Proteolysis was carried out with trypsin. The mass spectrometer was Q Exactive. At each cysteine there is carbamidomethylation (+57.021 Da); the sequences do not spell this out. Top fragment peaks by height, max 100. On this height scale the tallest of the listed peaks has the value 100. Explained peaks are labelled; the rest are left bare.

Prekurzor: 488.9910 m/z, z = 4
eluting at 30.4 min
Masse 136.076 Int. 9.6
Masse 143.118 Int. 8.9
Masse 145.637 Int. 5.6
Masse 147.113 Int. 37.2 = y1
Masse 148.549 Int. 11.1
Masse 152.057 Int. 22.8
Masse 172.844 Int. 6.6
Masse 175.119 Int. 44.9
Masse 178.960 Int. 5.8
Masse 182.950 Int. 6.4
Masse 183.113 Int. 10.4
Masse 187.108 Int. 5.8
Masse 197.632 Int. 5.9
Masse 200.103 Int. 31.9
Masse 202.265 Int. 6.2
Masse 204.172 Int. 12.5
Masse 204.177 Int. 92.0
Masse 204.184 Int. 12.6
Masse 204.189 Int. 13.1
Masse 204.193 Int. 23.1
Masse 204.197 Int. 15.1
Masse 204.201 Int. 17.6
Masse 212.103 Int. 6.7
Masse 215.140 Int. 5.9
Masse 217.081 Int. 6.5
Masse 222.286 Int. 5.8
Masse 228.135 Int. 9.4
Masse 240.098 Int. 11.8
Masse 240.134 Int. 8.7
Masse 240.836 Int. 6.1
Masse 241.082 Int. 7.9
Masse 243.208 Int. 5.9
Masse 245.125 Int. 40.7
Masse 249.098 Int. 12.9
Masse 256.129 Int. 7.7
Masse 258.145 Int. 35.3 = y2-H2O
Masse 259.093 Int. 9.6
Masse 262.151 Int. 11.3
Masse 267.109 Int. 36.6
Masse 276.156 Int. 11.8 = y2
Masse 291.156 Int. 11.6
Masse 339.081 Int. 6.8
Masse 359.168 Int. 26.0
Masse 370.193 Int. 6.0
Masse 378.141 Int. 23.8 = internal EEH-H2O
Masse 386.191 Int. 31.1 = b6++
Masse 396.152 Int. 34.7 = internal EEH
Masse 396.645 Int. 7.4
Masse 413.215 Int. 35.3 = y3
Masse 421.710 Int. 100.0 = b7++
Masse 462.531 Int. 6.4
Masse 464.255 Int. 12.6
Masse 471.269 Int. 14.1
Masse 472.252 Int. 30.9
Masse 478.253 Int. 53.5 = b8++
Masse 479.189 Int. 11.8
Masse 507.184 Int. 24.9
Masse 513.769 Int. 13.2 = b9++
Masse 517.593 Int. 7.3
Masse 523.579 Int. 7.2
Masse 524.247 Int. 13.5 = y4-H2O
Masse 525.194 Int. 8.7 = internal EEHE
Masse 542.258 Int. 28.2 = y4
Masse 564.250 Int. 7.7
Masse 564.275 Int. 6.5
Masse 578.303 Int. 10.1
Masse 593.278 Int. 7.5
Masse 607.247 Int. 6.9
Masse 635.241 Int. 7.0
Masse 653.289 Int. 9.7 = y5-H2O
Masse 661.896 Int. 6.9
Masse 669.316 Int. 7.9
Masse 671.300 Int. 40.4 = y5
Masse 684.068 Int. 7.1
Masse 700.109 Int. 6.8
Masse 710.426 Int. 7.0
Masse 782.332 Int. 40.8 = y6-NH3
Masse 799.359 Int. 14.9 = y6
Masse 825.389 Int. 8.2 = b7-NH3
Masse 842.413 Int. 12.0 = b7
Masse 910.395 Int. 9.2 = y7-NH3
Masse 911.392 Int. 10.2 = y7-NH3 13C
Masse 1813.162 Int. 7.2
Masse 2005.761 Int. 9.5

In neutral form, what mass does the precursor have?
1951.935 Da, from (m/z − 1.00728) × 4.

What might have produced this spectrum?
1. RREEAEAIAQQEEHEK [99%]